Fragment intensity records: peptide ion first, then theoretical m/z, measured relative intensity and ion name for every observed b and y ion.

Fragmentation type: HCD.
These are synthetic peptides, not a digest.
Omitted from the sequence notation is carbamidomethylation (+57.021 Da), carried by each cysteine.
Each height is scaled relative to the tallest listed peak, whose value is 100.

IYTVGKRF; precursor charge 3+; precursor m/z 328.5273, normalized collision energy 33
productMz:166.09; abundance:9; annotation:y1
productMz:254.16; abundance:2; annotation:y4++
productMz:303.69; abundance:11; annotation:y5++
productMz:322.19; abundance:7; annotation:y2
productMz:354.21; abundance:7; annotation:y6++
productMz:450.28; abundance:5; annotation:y3
productMz:507.30; abundance:100; annotation:y4
productMz:606.37; abundance:67; annotation:y5
productMz:707.42; abundance:43; annotation:y6

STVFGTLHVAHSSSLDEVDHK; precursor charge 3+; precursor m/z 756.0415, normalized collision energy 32
productMz:147.11; abundance:11; annotation:y1
productMz:189.09; abundance:71; annotation:b2
productMz:284.17; abundance:100; annotation:y2
productMz:288.16; abundance:25; annotation:b3
productMz:399.20; abundance:21; annotation:y3
productMz:435.22; abundance:4; annotation:b4
productMz:471.73; abundance:1; annotation:y8++
productMz:492.25; abundance:1; annotation:b5
productMz:498.27; abundance:12; annotation:y4
productMz:575.80; abundance:3; annotation:b11++
productMz:619.32; abundance:3; annotation:b12++
productMz:627.31; abundance:21; annotation:y5
productMz:662.81; abundance:4; annotation:y12++
productMz:712.34; abundance:5; annotation:y13++
productMz:742.34; abundance:21; annotation:y6
productMz:780.87; abundance:32; annotation:y14++
productMz:820.41; abundance:5; annotation:b16++
productMz:837.42; abundance:15; annotation:y15++
productMz:855.42; abundance:11; annotation:y7
productMz:887.94; abundance:10; annotation:y16++
productMz:916.45; abundance:74; annotation:y17++
productMz:934.46; abundance:3; annotation:b18++
productMz:942.45; abundance:16; annotation:y8
productMz:989.98; abundance:97; annotation:y18++
productMz:991.98; abundance:4; annotation:b19++
productMz:1013.54; abundance:8; annotation:b10
productMz:1029.48; abundance:21; annotation:y9
productMz:1039.52; abundance:29; annotation:y19++
productMz:1116.52; abundance:37; annotation:y10
productMz:1253.58; abundance:25; annotation:y11
productMz:1324.61; abundance:45; annotation:y12
productMz:1423.68; abundance:16; annotation:y13
productMz:1560.74; abundance:4; annotation:y14

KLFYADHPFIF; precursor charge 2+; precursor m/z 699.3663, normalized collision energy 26
productMz:166.09; abundance:4; annotation:y1
productMz:242.19; abundance:16; annotation:b2
productMz:279.17; abundance:17; annotation:y2
productMz:389.25; abundance:9; annotation:b3
productMz:438.22; abundance:8; annotation:b7++
productMz:523.29; abundance:28; annotation:y4
productMz:560.28; abundance:89; annotation:b9++
productMz:616.83; abundance:100; annotation:b10++
productMz:660.35; abundance:6; annotation:y5
productMz:738.38; abundance:8; annotation:b6
productMz:846.41; abundance:9; annotation:y7
productMz:875.44; abundance:53; annotation:b7
productMz:1009.48; abundance:17; annotation:y8
productMz:1119.56; abundance:14; annotation:b9
productMz:1156.55; abundance:50; annotation:y9
productMz:1269.63; abundance:24; annotation:y10

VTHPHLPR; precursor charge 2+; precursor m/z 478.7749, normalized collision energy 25
productMz:175.12; abundance:2; annotation:y1
productMz:201.12; abundance:3; annotation:b2
productMz:272.17; abundance:7; annotation:y2
productMz:310.19; abundance:9; annotation:y5++
productMz:338.18; abundance:41; annotation:b3
productMz:378.72; abundance:55; annotation:y6++
productMz:385.26; abundance:3; annotation:y3
productMz:429.24; abundance:12; annotation:y7++
productMz:522.31; abundance:7; annotation:y4
productMz:572.29; abundance:2; annotation:b5
productMz:619.37; abundance:100; annotation:y5
productMz:685.38; abundance:4; annotation:b6
productMz:756.43; abundance:6; annotation:y6